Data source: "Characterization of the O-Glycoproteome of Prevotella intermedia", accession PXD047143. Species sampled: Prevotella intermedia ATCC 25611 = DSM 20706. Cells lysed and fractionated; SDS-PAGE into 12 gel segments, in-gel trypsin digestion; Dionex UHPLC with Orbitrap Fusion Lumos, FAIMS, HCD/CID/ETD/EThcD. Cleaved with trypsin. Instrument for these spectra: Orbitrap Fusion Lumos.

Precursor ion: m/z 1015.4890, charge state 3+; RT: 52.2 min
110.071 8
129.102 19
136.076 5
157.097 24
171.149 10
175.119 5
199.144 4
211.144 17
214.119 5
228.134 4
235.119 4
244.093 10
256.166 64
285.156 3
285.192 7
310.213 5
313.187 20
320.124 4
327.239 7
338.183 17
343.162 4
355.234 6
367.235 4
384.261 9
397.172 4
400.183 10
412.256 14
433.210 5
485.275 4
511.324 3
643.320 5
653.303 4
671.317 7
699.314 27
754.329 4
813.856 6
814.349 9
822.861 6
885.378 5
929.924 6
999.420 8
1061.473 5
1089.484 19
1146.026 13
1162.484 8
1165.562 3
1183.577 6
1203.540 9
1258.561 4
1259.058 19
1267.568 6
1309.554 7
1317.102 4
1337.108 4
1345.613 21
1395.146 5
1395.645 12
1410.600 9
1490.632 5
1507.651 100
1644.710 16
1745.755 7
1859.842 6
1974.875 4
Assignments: 175.119 is y1; 338.183 is y2; 699.314 is y5; 885.378 is y7; 999.420 is y8; 1162.484 is y9; 1309.554 is y10; 1410.600 is y11; 1507.651 is y12; 754.329 is y12 2+; 1644.710 is y13; 822.861 is y13 2+; 1745.755 is y14; 929.924 is y15 2+; 1089.484 is y18 2+; 1146.026 is y19 2+; 1203.540 is y20 2+; 1267.568 is y21 2+; 1317.102 is y22 2+; 1345.613 is y23 2+; 1395.146 is y24 2+; 157.097 is b2; 256.166 is b3; 355.234 is b4; 412.256 is b5; 511.324 is b6; 1490.632 is y12-NH3; 813.856 is y13-H2O 2+; 1258.561 is y21-H2O 2+; 1259.058 is y21-NH3 2+; 1337.108 is y23-NH3 2+; 129.102 is a2; 327.239 is a4; 384.261 is a5; 171.149 is internal VV-CO; 199.144 is internal VV; 228.134 is internal VQ; 235.119 is internal HP; 244.093 is internal QD; 285.156 is internal GVQ; 320.124 is internal GFD; 343.162 is internal VQD; 400.183 is internal GVQD; 433.210 is internal DIGF; 110.071 is immonium H; 136.076 is immonium Y; 1395.645 is y24 2+ isotope
Proposed peptide: GVVVGVQDIGFDLTHPTFYNADMTEYR
Match confidence: very high, 99%
Modifications: none; Elemental formula: C137H202N34O43S; Precursor mass error: +2.2 ppm; Intensity explained: 83%; Bonds covered: 20 of 26; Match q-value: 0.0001; Measured neutral mass: 3043.445 Da; Residues the ladder does not order: G1-V2, G10-D12, A21-D22, M23-E25